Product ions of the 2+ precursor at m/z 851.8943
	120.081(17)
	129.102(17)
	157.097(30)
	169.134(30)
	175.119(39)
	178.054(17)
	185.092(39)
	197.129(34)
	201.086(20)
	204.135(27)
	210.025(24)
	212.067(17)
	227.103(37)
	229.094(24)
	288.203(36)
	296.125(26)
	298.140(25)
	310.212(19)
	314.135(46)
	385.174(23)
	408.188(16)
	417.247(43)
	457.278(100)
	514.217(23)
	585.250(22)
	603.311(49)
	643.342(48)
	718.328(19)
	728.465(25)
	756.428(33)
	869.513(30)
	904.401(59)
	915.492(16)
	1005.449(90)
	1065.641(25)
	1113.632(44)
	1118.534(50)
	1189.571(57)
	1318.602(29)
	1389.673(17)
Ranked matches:
- SPEAEALTGEDADELR | firm
Mods: none; Elemental formula: C69H111N19O31; Bonds covered: 11 of 15; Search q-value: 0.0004; Protein: Tetratricopeptide TPR_4 (MSMEI_3665, I7G3J3); Protein positions: 234-249; Neutral mass: 1701.774 Da; Order not shown by the fragments: S1-P2, G9-D11, A12-D13
Fragment ions: {"157.097": "a2", "175.119": "y1", "185.092": "b2", "201.086": "internal-EA", "227.103": "internal-PE", "288.203": "y2", "296.125": "b3-18", "298.140": "internal-PEA", "314.135": "b3", "385.174": "b4", "417.247": "y3", "514.217": "b5", "585.250": "b6", "603.311": "y5", "904.401": "y8", "1005.449": "y9", "1118.534": "y10", "1189.571": "y11", "1318.602": "y12"}

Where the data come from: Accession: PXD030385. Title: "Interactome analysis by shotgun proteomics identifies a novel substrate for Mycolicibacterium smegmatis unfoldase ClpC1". In terms of species, the sample is from Mycolicibacterium smegmatis MC2 155. Sample conditions: strain: MC2155; treatment: anti-FLAG co-immunoprecipitation. The digestion used trypsin. Note that the instrument was Q Exactive.